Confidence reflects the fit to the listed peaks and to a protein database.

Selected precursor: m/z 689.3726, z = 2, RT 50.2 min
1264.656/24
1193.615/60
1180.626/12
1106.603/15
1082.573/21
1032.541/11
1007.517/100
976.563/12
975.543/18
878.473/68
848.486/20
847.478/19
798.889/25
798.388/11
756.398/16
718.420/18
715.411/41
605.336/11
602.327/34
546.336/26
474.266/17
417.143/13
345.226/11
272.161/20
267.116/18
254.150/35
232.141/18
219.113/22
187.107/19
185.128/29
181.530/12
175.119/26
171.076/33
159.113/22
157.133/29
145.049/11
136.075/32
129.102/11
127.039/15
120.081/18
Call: IASVEYLQEVAR, 99%
Chemical formula: C61H100N16O20; Precursor error: +0.5 ppm; Intensity explained: 58%; Bond coverage: 10 of 11; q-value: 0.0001; From protein: E3 ubiquitin-protein ligase RNF213 (Rnf213, E9Q555); Residues the ladder does not order: V10-A11
Fragment matches:
1264.656/24 "y11"
1193.615/60 "y10"
1180.626/12 "?"
1106.603/15 "?"
1082.573/21 "?"
1032.541/11 "?"
1007.517/100 "y8"
976.563/12 "?"
975.543/18 "?"
878.473/68 "y7"
848.486/20 "?"
847.478/19 "?"
798.889/25 "?"
798.388/11 "?"
756.398/16 "?"
718.420/18 "?"
715.411/41 "y6"
605.336/11 "?"
602.327/34 "y5"
546.336/26 "?"
474.266/17 "y4"
417.143/13 "?"
345.226/11 "y3"
272.161/20 "b3"
267.116/18 "?"
254.150/35 "b3-H2O"
232.141/18 "?"
219.113/22 "?"
187.107/19 "int SV"
185.128/29 "b2"
181.530/12 "?"
175.119/26 "y1"
171.076/33 "?"
159.113/22 "int SV-CO"
157.133/29 "a2"
145.049/11 "?"
136.075/32 "immonium Y"
129.102/11 "?"
127.039/15 "?"
120.081/18 "?"

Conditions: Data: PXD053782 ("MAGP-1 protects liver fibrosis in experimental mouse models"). Species sampled: Mus musculus. The sample: material: liver extracellular matrix scaffold; genotype: wild type (Mfap2+/+ littermate); treatment: carbon tetrachloride (CCl4) injection; time: 8 weeks of CCl4; extract: decellularized insoluble matrix, in-solution digest. Enzymatic digestion was performed using trypsin. Fragmentation: HCD; instrument: LTQ Orbitrap Elite.